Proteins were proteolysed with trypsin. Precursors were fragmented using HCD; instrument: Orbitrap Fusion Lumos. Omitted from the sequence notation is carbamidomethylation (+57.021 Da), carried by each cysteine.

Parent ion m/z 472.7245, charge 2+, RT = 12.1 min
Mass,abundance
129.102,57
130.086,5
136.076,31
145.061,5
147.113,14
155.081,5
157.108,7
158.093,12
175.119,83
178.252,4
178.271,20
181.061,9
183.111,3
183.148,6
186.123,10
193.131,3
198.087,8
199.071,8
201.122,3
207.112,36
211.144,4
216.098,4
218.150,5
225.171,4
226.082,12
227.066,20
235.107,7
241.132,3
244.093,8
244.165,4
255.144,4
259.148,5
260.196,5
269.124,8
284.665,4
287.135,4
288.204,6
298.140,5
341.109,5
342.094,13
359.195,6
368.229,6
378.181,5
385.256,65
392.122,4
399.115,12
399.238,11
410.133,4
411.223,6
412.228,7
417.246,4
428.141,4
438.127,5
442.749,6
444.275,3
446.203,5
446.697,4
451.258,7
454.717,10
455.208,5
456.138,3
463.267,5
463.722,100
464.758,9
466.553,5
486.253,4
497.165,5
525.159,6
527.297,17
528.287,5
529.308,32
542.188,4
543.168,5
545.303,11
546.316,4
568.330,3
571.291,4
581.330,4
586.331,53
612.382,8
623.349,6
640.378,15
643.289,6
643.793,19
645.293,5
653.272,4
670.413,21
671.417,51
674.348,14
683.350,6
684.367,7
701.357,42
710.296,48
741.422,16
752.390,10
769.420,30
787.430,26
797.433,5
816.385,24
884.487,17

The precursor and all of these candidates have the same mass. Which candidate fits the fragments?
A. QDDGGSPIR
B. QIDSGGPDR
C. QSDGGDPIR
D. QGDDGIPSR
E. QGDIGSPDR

A fits best. Matched b and y ions per candidate: 8 for A, 2 for B, 5 for C, 3 for D and 2 for E.

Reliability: 0.99
Ion assignments: internal GS 145.06, y1-H2O 157.11, y1-NH3 158.09, y1 175.12, internal PI-CO 183.15, internal PI 211.14, a2 216.10, b2-H2O 226.08, b2-NH3 227.07, b2 244.09, y6-H2O++ 284.67, y2 288.20, b3-H2O 341.11, b3-NH3 342.09, y3-NH3 368.23, y3 385.26, b4-NH3 399.12, b5-NH3 456.14, precursor-H2O++ 463.72, y5 529.31, b6-H2O 542.19, b6-NH3 543.17, y6 586.33, y7-H2O 683.35, y7 701.36, y8 816.39